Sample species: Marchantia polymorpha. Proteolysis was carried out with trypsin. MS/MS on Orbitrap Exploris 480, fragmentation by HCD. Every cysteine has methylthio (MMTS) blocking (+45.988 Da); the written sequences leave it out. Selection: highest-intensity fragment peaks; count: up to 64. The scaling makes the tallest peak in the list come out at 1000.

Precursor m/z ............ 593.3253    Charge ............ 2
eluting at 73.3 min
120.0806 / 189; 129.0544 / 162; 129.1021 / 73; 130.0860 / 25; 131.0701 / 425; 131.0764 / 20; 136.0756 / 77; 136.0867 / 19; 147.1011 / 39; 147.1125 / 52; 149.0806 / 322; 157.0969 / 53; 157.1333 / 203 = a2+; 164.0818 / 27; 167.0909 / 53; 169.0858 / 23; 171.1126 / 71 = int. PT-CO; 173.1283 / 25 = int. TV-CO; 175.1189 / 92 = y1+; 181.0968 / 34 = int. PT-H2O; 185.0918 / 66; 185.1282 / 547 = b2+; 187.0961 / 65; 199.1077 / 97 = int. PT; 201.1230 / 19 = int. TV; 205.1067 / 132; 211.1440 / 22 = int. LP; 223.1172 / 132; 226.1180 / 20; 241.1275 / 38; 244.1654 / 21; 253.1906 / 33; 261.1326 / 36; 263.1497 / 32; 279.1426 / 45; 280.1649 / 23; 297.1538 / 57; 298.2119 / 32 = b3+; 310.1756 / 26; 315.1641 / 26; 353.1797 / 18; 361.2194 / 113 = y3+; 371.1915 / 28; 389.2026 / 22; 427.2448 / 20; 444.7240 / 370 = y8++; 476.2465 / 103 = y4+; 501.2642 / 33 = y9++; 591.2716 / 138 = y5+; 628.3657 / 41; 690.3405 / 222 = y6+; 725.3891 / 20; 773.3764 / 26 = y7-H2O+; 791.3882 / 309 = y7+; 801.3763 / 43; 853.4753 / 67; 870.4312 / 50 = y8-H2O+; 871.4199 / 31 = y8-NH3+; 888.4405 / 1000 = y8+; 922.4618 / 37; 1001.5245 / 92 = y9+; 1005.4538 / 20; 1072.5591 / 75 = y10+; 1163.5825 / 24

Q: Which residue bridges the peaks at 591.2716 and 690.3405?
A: The match is valine (V): gap 99.0689, residue mass 99.0684.

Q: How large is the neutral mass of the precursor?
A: The neutral mass is 1184.636 Da, from (m/z − 1.00728) × 2.

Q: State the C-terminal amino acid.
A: Arginine [R].

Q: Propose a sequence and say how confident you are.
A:
  IALPTVDDSVR | 0.99

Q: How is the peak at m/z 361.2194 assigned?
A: m/z 361.2194 is identified as y3+, representing the last 3 residues (SVR), charge 1+.